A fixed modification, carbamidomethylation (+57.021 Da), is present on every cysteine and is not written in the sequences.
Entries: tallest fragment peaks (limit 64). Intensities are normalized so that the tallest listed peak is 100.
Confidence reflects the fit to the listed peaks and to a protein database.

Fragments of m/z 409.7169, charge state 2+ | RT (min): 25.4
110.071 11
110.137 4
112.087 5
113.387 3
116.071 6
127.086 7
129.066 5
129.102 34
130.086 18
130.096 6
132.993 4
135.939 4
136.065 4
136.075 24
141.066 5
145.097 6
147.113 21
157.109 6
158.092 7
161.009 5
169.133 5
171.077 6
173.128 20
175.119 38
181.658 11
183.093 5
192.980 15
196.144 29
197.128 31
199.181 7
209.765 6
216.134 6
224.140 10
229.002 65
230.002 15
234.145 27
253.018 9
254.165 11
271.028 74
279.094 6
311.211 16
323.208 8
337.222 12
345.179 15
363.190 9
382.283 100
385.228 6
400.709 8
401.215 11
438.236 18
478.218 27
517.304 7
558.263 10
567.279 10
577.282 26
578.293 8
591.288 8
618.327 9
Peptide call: QLVDESK
Chance of being right: 99%
Competing matches: none close
Modifications: none
Molecular formula: C34H59N9O14
Calculated mass: 817.4181 Da
Share of listed intensity explained: 27%
Backbone bonds with an ion: 5 of 6
Source protein: Putative diacyglycerol O-acyltransferase Rv3480c (Rv3480c, P9WKA7)
Residues: 46-52
Peaks accounted for:
129.102  y1-18
130.086  y1-17
147.113  y1
216.134  y2-18
224.140  b2-18
234.145  y2
323.208  b3-18
345.179  y3-18
363.190  y3
400.709  p-18(2+)
438.236  b4-18
478.218  y4
567.279  b5-18
577.282  y5

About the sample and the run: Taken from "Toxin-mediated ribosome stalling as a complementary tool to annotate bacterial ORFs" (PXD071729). organism=Mycobacterium tuberculosis H37Rv. Digest: trypsin. Spectrometer: Orbitrap Eclipse.